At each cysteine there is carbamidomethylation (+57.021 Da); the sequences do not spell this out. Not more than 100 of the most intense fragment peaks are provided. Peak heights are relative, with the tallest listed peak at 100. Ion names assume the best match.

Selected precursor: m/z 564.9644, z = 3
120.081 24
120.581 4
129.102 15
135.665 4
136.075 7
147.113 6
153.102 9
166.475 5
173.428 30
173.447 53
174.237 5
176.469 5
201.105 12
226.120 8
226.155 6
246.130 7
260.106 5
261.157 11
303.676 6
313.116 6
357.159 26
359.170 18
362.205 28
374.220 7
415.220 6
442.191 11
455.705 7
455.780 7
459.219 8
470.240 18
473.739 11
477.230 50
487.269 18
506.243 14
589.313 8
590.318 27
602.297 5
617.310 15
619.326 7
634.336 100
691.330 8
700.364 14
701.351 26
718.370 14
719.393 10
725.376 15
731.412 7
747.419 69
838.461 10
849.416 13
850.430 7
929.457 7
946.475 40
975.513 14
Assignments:
| m/z | ion |
|---|---|
| 147.113 | y1 +K |
| 261.157 | y2 +N |
| 362.205 | y3 +T |
| 477.230 | y4 +N[Deamidated] |
| 590.318 | y5 +I |
| 718.370 | y6 +Q |
| 849.416 | y7 +M |
| 946.475 | y8 +P |
| 473.739 | y8++ |
| 226.155 | b2 +KP |
| 487.269 | b4 +FN |
| 634.336 | b5 +F |
| 747.419 | b6 +L |
| 374.220 | b6++ |
| 975.513 | b8 +PM |
| 129.102 | y1-H2O |
| 459.219 | y4-H2O |
| 700.364 | y6-H2O |
| 701.351 | y6-NH3 |
| 929.457 | y8-NH3 |
| 725.376 | y12-H2O++ |
| 470.240 | b4-NH3 |
| 617.310 | b5-NH3 |
| 260.106 | internal-MQ |
| 357.159 | internal-PMQ |
| 359.170 | internal-PFN |
| 506.243 | internal-PFNF |
| 619.326 | internal-PFNFL |
| 120.081 | imm. F |
Putative IDs:
  KPFNFLPMQIN[Deamidated]TNK (confidence 99%)
Chemical formula: C78H121N19O21S
Monoisotopic mass: 1691.8705 Da
Mass error: +0.5 ppm
Matched intensity: 72%
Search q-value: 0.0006
Organism: Mus musculus
Measured neutral mass: 1691.871 Da

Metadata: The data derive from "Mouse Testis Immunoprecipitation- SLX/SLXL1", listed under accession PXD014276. The sample was obtained from Mus musculus. Sample details: material: testis lysate; treatment: SLX/SLXL1 antibody immunoprecipitation. Digestion was done with trypsin. Which fragmentation method? HCD.